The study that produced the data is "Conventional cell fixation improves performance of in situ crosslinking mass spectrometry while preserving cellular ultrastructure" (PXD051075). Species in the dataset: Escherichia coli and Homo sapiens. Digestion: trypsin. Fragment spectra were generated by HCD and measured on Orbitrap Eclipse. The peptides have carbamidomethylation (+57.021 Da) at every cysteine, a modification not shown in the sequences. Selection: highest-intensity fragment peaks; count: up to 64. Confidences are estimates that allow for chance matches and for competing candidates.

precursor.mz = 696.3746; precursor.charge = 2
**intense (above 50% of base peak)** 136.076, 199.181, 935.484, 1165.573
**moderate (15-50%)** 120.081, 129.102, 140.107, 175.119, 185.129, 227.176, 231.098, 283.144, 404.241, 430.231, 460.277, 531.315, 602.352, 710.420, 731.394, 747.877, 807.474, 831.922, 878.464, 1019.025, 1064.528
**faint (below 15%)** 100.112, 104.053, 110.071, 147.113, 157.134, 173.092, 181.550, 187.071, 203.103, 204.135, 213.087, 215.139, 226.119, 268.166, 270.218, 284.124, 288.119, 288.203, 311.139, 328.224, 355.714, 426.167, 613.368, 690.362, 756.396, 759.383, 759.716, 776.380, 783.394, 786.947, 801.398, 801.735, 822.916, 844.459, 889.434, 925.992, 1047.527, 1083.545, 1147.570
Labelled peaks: 199.18 is a2, 1165.57 is y10, 935.48 is y8, 227.18 is b2, 1064.53 is y9, 731.39 is y6, 129.10 is y1-H2O, 602.35 is y5, 460.28 is y3, 531.32 is y4, 120.08 is imm. F, 231.10 is int. TE, 878.46 is y7, 203.10 is int. TE-CO, 147.11 is y1, 288.12 is int. TEG, 215.14 is int. IT, 213.09 is int. TE-H2O, 328.22 is b3, 1147.57 is y10-H2O, 187.07 is int. EG
Best candidate: IITEGFEAAK[Propionyl]EK
P(correct): 0.90
Formula: C63H102N14O21
Monoisotopic mass: 1390.7344 Da
Precursor error: +0.2 ppm
Intensity explained: 49%
Backbone bonds with an ion: 9 of 11
Organism: Homo sapiens
Neutral mass: 1390.735 Da
Residues whose order the peaks leave open: K10-E11